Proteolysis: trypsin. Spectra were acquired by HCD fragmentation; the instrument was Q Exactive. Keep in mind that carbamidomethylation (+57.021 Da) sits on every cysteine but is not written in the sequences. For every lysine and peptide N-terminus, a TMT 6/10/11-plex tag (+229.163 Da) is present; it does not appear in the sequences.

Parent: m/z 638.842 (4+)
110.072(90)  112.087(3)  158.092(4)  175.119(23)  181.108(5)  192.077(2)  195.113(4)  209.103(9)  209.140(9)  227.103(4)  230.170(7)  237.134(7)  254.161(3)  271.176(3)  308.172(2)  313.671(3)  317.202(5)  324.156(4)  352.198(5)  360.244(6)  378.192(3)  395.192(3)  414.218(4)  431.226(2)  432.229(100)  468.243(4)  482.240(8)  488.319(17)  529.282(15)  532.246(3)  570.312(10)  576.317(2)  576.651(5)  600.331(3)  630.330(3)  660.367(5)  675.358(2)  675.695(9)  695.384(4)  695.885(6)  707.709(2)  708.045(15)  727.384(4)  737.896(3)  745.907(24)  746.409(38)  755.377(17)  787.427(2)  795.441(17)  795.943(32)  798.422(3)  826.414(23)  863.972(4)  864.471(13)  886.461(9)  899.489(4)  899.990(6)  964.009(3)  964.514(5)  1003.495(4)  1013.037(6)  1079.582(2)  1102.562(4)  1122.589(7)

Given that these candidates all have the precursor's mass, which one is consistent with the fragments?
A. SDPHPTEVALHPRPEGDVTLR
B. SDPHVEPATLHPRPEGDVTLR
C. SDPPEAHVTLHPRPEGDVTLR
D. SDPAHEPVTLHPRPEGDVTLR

Choose C, SDPPEAHVTLHPRPEGDVTLR.

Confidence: firm
Labelled peaks:
- 432.229: b2
- 110.072: immonium H
- 746.409: y13++ 13C
- 795.943: y14++ 13C
- 745.907: y13++
- 175.119: y1
- 826.414: b6
- 755.377: b5
- 795.441: y14++
- 488.319: y4
- 529.282: b3
- 570.312: y10++
- 209.103: int. AH
- 886.461: y8
- 209.140: int. HV-CO
- 482.240: b7++
- 1122.589: y10-NH3
- 237.134: int. HV
- 230.170: intact tag
- 695.885: y12++ 13C
- 899.990: y16++ 13C
- 352.198: int. TLH
- 964.514: y17++ 13C
- 660.367: y6
- 181.108: int. AH-CO
- 317.202: b1
- 727.384: a5
- 324.156: int. PPE
- 227.103: int. PE
- 195.113: int. PP
- 695.384: y12++
- 899.489: y16++
- 414.218: b2-H2O
- 158.092: y1-NH3
- 863.972: y15++
- 271.176: y2-NH3
- 395.192: int. PPEA
- 798.422: a6
- 254.161: int. PR
- 630.330: y11-NH3++
- 112.087: immonium R-NH3
- 964.009: y17++
- 675.358: y18+++
- 707.709: y19+++
- 308.172: int. AHV
- 576.317: y15+++